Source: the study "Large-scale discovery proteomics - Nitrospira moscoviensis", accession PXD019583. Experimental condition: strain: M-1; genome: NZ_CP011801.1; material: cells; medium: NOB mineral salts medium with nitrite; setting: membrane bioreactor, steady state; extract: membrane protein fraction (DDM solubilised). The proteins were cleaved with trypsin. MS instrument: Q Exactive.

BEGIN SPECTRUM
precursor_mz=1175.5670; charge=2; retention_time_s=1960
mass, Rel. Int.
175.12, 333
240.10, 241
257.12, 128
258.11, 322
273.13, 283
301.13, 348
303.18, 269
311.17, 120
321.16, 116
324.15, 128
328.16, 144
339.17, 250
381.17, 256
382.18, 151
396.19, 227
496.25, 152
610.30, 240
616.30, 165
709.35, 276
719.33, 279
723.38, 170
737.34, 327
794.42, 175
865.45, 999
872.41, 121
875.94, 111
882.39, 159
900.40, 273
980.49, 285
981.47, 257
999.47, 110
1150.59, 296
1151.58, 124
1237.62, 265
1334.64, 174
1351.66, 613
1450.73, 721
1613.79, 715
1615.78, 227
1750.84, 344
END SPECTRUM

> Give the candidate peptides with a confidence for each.
- EQVGWHYVNSGIDAALNGTYR | almost certain

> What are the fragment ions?
175.12 (y1), 496.25 (y4), 610.30 (y5), 723.38 (y6), 794.42 (y7), 865.45 (y8), 980.49 (y9), 1150.59 (y11), 1237.62 (y12), 1351.66 (y13), 1450.73 (y14), 1613.79 (y15), 1750.84 (y16), 875.94 (y16(2+)), 258.11 (b2), 737.34 (b6), 900.40 (b7), 999.47 (b8), 321.16 (y2-17), 1334.64 (y13-17), 240.10 (b2-18), 339.17 (b3-18), 396.19 (b4-18), 719.33 (b6-18), 882.39 (b7-18), 981.47 (b8-18), 709.35 (a6), 872.41 (a7), 273.13 (internal-HY-28), 301.13 (internal-HY), 324.15 (internal-WH), 381.17 (internal-GWH)

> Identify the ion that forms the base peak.
The ion y8 gives the peak at m/z 865.45; it corresponds to the last 8 residues (AALNGTYR), charge 1+.